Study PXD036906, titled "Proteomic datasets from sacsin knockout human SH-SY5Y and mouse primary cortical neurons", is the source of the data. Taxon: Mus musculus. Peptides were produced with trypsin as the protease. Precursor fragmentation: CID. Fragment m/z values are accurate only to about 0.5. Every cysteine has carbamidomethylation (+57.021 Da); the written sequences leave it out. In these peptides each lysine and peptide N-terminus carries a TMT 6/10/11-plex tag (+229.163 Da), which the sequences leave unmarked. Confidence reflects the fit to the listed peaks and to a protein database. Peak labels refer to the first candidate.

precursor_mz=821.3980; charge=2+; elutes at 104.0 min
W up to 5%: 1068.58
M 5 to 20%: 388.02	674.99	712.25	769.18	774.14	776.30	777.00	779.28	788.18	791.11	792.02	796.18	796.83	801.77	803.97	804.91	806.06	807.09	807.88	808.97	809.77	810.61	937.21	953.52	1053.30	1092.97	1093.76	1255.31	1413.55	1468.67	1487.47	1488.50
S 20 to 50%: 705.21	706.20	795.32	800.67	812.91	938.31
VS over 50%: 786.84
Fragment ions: 388.02 y3+ +VNR; 937.21 y7+; 705.21 b4+; 792.02 b5+ +S; 774.14 b5-H2O+
Likeliest peptide: SCIDSWFEVNR, 0.90
Mods: only the fixed ones | Formula: C69[13C]4H109N18[15N]O22S | Calculated mass: 1640.7820 Da | Precursor mass error: -0.3 ppm | Share of listed intensity explained: 13% | Bonds covered: 3 of 10 | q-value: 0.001 | Taxon: Mus musculus | Precursor neutral mass: 1640.781 Da